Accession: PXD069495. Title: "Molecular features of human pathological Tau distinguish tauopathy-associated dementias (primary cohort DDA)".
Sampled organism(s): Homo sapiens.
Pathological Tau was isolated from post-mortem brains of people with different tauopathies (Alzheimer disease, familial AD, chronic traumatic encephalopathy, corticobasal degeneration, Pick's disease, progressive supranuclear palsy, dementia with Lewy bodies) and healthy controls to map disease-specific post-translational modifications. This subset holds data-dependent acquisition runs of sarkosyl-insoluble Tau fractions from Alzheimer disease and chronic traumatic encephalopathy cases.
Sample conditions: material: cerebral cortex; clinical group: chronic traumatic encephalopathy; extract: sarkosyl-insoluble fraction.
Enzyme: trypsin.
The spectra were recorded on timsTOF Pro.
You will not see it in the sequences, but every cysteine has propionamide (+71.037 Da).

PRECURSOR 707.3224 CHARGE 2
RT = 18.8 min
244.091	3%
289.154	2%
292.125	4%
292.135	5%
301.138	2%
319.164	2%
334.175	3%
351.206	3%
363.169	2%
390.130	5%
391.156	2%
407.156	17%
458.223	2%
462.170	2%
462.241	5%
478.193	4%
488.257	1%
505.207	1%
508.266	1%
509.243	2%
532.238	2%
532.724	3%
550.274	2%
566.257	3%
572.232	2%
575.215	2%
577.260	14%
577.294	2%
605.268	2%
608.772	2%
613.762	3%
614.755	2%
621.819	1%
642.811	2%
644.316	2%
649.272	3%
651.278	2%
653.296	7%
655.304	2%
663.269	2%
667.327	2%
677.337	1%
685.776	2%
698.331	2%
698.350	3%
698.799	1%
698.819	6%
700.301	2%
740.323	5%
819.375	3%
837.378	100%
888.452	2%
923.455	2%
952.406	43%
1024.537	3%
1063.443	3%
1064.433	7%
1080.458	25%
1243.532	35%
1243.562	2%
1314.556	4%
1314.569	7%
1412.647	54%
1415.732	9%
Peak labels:
y4	509.243
y5 +G	566.257
y6 +S	653.296
y7 +S	740.323
y8 +P	837.378
y9 +D	952.406
y10 +Q	1080.458
y11 +Y	1243.532
y12 +A	1314.569
b3 +VAY	334.175
b4 +Q	462.241
b5 +D	577.260
y8-H2O	819.375
y10-NH3	1063.443
y11-NH3++	613.762
y12-NH3++	649.272
p-NH3++	698.799
int. QD	244.091
int. AYQ	363.169
int. YQD	407.156
int. AYQD	478.193
Assignment: VAYQDPSSGCTSK [confident, 99%]
Modifications: only the fixed ones; Calculated monoisotopic mass: 1412.6242 Da; Intensity explained: 64%; Species: Homo sapiens; Stretches of unproven order: C10-K13